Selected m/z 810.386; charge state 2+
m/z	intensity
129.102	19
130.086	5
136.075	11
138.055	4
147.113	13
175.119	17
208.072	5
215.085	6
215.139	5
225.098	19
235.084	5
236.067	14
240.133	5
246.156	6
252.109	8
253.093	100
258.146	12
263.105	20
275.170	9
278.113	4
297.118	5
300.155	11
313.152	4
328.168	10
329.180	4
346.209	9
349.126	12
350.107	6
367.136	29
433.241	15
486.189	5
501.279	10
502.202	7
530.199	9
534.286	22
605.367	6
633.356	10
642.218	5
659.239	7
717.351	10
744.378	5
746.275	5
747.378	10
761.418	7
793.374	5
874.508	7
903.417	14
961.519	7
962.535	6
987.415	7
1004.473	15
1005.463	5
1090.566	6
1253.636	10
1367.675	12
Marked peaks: {"147.113": "y1 +K", "275.170": "y2 +Q", "346.209": "y3 +A", "433.241": "y4 +S", "534.286": "y5 +T", "633.356": "y6 +V", "761.418": "y7 +Q", "874.508": "y8 +I", "961.519": "y9 +S", "1090.566": "y10 +E", "1253.636": "y11 +Y", "1367.675": "y12 +N", "253.093": "b2 +DH", "367.136": "b3 +N", "530.199": "b4 +Y", "659.239": "b5 +E", "746.275": "b6 +S", "987.415": "b8 +IQ", "129.102": "y1-H2O", "130.086": "y1-NH3", "258.146": "y2-NH3", "329.180": "y3-NH3", "744.378": "y7-NH3", "235.084": "b2-H2O", "349.126": "b3-H2O", "350.107": "b3-NH3", "642.218": "b5-NH3", "225.098": "a2", "502.202": "a4", "252.109": "internal-HN", "278.113": "internal-NY", "136.075": "immonium Y"}
Suggested sequence: DHNYESIQVTSAQK
Conf.: 0.99
Mods: none
Elemental formula: C68H106N20O26
Monoisotopic mass: 1618.7587 Da
Explained intensity: 67%
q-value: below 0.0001
Source protein: Delta(3,5)-Delta(2,4)-dienoyl-CoA isomerase, mitochondrial (Ech1, O35459)
Species: Mus musculus
Measured neutral mass: 1618.757 Da
Residues whose order the peaks leave open: D1-H2

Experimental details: The origin of the sample is Mus musculus. The proteins were cleaved with trypsin. Precursors were fragmented using HCD; instrument: Q Exactive HF.